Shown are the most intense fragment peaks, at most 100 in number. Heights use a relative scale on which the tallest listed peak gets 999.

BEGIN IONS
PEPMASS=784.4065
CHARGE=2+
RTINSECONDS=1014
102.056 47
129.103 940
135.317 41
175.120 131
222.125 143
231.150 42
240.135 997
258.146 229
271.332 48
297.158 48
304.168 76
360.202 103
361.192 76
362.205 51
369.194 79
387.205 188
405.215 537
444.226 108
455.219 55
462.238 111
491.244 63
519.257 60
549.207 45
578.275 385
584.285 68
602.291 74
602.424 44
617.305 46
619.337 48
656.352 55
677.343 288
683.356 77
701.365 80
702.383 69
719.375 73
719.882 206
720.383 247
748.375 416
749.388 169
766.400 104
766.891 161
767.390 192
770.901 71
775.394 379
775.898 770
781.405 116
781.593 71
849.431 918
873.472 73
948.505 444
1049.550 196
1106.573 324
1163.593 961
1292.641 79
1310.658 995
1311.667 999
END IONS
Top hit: EKFGGTVTAVSMGGAR
Confidence in the match: 99%
Formula: C66H110N20O22S
Theoretical neutral mass: 1566.7824 Da
Precursor mass error: +10.2 ppm
Matched intensity: 78%
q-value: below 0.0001
Identified fragments: 1311.667 y14 iso1, 240.135 b2-H2O, 1310.658 y14, 1163.593 y13, 849.431 y9, 775.898 parent-NH3++, 405.215 b3, 948.505 y10, 748.375 y8, 578.275 y6, 775.394 parent-H2O++, 1106.573 y12, 677.343 y7, 720.383 y15++ iso1, 258.146 b2, 719.882 y15++, 1049.550 y11, 387.205 b3-H2O, 175.120 y1, 462.238 b4, 444.226 b4-H2O, 360.202 y4, 701.365 b7-H2O, 1292.641 y14-H2O, 602.291 b6-H2O, 719.375 b7, 491.244 y5, 519.257 b5, 102.056 a1

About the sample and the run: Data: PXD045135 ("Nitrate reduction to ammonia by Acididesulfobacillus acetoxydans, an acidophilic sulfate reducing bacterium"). The sample is from Acididesulfobacillus acetoxydans. enzyme=trypsin. The peptide ions were fragmented by HCD; the mass spectrometer was Orbitrap Exploris 480.